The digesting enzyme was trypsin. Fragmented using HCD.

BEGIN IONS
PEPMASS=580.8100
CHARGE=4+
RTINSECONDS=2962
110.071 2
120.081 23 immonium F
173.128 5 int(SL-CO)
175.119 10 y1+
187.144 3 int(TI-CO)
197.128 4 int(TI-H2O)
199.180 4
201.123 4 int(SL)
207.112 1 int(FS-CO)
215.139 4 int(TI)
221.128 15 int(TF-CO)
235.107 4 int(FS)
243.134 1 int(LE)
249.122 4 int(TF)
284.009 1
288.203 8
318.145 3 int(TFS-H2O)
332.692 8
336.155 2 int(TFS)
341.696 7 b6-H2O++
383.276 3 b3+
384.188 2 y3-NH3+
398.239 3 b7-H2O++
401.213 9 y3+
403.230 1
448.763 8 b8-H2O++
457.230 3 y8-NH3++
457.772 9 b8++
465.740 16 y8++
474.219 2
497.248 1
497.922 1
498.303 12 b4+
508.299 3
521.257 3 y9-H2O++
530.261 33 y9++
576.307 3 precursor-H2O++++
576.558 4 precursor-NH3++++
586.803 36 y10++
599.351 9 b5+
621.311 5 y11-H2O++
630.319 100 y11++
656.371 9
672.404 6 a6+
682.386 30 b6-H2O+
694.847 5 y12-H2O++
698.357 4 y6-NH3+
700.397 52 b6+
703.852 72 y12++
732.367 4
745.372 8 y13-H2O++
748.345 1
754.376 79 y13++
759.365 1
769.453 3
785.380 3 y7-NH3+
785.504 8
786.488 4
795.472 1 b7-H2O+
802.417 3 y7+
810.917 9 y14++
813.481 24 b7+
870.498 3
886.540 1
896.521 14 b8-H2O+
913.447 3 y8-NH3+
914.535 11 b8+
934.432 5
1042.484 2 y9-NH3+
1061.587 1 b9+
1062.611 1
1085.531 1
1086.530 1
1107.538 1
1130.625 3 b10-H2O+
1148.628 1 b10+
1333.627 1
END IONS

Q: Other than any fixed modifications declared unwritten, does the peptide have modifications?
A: No reportable modification.

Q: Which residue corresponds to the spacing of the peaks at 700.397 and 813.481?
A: Gap: 113.084 | Match: leucine or isoleucine (L/I) | Residue mass: 113.084

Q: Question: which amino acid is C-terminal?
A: Arginine, R.

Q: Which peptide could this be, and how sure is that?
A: {"RLLDTTITFSLEQSGTRPER": "99%"}

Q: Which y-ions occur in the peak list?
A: y1, y3, y7, y8, y9, y10, y11, y12, y13 and y14.

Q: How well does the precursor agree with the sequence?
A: A theoretical m/z of 580.8118 puts the error at -3.2 ppm.